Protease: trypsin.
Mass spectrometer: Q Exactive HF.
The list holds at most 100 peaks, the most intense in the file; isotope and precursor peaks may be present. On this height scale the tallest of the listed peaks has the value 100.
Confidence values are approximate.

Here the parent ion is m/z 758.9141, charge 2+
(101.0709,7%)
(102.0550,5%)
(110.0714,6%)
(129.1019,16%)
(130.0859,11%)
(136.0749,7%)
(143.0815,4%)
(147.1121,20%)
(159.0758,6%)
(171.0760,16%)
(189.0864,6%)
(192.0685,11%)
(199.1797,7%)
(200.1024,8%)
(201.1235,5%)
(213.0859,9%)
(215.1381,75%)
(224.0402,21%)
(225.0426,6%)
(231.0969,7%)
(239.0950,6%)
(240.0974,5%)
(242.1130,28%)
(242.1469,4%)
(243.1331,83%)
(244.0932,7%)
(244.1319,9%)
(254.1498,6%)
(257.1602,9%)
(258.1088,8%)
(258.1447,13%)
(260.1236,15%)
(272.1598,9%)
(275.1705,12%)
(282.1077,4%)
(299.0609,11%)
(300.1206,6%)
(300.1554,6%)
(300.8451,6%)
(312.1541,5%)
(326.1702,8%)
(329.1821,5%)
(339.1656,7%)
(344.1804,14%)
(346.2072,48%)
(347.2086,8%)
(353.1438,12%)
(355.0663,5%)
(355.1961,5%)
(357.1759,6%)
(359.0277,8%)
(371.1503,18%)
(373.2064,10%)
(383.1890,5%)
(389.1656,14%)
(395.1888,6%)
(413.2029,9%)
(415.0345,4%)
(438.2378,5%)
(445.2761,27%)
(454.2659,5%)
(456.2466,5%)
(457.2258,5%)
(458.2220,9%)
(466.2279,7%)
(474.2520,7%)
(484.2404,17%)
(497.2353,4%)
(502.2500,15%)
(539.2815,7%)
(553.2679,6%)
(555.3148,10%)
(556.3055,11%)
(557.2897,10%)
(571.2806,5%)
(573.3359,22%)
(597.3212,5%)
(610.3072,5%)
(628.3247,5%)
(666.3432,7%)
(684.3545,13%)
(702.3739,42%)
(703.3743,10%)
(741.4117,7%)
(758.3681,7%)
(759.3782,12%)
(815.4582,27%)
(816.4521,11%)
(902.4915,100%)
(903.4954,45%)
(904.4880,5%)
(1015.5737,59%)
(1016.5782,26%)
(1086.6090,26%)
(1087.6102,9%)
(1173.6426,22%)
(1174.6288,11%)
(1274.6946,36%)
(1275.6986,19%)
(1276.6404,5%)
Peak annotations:
| m/z | ion |
|---|---|
| 902.4915 | y8 |
| 243.1331 | b2 |
| 215.1381 | a2 |
| 1015.5737 | y9 |
| 346.2072 | y3 |
| 903.4954 | y8 iso1 |
| 1274.6946 | y12 |
| 242.1130 | int TSA-H2O |
| 445.2761 | y4 |
| 1016.5782 | y9 iso1 |
| 1086.6090 | y10 |
| 1173.6426 | y11 |
| 573.3359 | y5 |
| 147.1121 | y1 |
| 1275.6986 | y12 iso1 |
| 484.2404 | b5-H2O |
| 171.0760 | int TS-H2O |
| 129.1019 | y1-H2O |
| 502.2500 | b5 |
| 260.1236 | int TSA |
| 389.1656 | int ETSA |
| 344.1804 | b3 |
| 684.3545 | b7-H2O |
| 258.1447 | y2-NH3 |
| 275.1705 | y2 |
| 130.0859 | y1-NH3 |
| 556.3055 | y5-NH3 |
| 373.2064 | int TSAL |
| 458.2220 | int SLEQ |
| 257.1602 | y2-H2O |
| 272.1598 | int SAL |
| 413.2029 | b4-H2O |
| 213.0859 | int ET-H2O |
| 1087.6102 | y10 iso1 |
| 200.1024 | int AQ |
| 347.2086 | y3 iso1 |
| 326.1702 | b3-H2O |
| 258.1088 | int EQ |
| 101.0709 | Q immonium |
| 474.2520 | a5 |
| 339.1656 | int EQV-H2O |
| 231.0969 | int ET |
| 189.0864 | int TS |
| 254.1498 | int SAL-H2O |
| 159.0758 | int SA |
| 357.1759 | int EQV |
| 201.1235 | int LS |
| 102.0550 | E immonium |
| 329.1821 | y3-NH3 |
| 240.0974 | int EQ-H2O |
| 597.3212 | b6-H2O |
Best match: IETSALSLEQVAQK [99%]
Chemical formula: C65H113N17O24
Theoretical neutral mass: 1515.8144 Da
Bonds covered: 10 of 13
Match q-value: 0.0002
Precursor neutral mass: 1515.814 Da